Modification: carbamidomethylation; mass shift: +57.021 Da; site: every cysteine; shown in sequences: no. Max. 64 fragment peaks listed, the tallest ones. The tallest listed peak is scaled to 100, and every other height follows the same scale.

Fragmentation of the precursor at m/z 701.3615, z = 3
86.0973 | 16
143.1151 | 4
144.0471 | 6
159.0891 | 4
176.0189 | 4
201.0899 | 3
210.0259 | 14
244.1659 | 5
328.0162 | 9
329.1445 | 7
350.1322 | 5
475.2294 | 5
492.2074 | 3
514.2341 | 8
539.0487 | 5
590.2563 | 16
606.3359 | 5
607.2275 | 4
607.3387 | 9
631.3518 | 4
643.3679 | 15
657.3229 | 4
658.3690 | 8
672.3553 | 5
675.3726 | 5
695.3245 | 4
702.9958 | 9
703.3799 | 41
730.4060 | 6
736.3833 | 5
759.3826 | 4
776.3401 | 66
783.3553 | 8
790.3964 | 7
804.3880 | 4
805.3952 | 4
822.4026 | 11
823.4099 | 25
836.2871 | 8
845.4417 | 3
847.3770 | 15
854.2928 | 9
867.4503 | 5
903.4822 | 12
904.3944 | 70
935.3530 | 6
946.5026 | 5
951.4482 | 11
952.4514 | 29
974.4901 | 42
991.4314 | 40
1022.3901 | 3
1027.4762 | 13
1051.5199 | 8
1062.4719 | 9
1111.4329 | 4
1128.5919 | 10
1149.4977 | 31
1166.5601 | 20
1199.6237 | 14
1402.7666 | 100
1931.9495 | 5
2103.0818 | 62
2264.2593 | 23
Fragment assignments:
675.3726 y6+
790.3964 y7+
903.4822 y8+
1128.5919 y10+
1931.9495 y16+
845.4417 b7+
974.4901 b8+
1199.6237 b10+
805.3952 b14-H2O++
143.1151 a2+
946.5026 a8+
86.0973 immonium L/I
Best match: AVIEREFEPQLDEAAKEK (90%)
Chemical formula: C92H148N24O32
Explained intensity: 14%
Bonds covered: 6 of 17
Observed mass: 2101.063 Da
Residues whose order the peaks leave open: A1-V2, I3-F7, P9-Q10, E13-K18

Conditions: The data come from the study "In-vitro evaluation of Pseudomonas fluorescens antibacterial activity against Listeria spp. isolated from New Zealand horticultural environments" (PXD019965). The analysed material came from Pseudomonas fluorescens. Digestion of the proteins employed trypsin. Data were collected on TripleTOF 6600.